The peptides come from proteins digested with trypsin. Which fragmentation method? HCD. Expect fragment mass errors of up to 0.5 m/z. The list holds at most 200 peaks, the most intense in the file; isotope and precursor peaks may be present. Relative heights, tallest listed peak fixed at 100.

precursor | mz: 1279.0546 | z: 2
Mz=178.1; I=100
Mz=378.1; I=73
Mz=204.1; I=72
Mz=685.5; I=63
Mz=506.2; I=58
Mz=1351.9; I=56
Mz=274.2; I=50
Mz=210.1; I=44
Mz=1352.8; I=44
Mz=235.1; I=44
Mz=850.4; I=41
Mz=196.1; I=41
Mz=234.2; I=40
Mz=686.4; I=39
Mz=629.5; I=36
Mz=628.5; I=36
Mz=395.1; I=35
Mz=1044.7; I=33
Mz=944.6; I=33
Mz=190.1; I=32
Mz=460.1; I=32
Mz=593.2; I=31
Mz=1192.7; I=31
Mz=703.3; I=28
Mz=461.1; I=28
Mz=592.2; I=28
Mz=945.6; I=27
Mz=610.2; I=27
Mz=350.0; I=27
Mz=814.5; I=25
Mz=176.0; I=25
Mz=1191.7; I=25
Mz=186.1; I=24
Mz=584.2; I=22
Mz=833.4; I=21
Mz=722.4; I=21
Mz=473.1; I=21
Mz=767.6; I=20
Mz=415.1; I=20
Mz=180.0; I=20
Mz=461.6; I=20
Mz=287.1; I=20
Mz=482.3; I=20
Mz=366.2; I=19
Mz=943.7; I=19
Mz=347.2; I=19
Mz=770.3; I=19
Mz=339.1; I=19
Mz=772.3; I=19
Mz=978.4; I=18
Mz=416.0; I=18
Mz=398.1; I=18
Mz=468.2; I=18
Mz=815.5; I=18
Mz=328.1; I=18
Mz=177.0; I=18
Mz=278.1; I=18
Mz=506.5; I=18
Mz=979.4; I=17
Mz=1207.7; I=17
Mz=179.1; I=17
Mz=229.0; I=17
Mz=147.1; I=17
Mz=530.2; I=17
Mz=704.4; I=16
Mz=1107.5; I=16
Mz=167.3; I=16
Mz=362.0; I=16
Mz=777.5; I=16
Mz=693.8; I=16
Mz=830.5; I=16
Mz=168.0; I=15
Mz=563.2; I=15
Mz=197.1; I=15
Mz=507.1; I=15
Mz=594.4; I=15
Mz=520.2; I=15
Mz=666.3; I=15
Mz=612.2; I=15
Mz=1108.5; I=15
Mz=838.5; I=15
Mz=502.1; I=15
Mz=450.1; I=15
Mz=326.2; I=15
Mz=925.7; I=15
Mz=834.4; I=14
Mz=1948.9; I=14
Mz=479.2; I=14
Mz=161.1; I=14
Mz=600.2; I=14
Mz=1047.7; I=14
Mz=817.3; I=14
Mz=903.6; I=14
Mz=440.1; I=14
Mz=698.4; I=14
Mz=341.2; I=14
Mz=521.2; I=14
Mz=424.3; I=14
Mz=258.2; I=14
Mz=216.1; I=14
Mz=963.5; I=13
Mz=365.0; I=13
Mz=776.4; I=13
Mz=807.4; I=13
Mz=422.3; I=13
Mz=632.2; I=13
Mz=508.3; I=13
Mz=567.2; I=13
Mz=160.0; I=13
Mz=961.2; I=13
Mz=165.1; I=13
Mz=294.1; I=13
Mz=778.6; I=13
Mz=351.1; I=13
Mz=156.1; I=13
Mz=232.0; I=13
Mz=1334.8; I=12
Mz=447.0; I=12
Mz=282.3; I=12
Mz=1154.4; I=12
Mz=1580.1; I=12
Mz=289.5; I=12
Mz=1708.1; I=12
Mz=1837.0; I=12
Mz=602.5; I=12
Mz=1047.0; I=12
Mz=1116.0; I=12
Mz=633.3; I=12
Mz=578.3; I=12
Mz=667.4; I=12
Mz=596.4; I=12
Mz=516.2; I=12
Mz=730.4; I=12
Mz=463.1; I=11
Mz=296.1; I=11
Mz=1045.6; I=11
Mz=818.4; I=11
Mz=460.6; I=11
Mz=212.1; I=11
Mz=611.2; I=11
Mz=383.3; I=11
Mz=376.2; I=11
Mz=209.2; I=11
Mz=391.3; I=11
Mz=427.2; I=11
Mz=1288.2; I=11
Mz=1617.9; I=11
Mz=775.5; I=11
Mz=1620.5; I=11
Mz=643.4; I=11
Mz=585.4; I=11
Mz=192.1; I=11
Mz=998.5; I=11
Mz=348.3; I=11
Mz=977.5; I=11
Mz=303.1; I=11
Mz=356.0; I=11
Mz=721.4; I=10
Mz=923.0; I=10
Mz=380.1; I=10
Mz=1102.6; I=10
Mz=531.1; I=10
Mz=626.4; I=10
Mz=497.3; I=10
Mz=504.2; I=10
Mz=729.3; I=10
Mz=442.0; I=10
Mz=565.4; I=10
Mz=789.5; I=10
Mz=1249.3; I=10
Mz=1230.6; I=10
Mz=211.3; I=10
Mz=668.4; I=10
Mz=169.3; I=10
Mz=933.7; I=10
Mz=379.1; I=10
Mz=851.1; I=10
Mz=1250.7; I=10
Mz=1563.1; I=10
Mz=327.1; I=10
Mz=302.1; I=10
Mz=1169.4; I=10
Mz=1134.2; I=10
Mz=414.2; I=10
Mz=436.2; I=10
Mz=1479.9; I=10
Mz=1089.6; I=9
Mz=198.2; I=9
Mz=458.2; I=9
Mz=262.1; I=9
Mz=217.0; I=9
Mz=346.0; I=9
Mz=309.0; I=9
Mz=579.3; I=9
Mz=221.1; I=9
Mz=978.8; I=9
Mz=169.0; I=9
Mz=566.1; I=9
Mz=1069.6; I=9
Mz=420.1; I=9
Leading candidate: (+57.02)-C(+57.02)C(+57.02)QSQEQEVC(+57.02)FTEEGPALISK (likely)
Labelled peaks: y1 147.1; a1 190.1; y2 234.2; y3 347.2; b2 378.1; b2 M+1 379.1; b3 506.2; b4 593.2; b4 M+1 594.4; y6 628.5; y7 685.5; b5-H2O 703.3; b5-H2O M+1 704.4; b5 721.4; y8 814.5; b6 850.4; y9 943.7; b7 978.4; y10 1044.7; y10 M+1 1045.6; b8 1107.5; y11 1191.7; y12 1351.9; y12 M+1 1352.8; y16 1837.0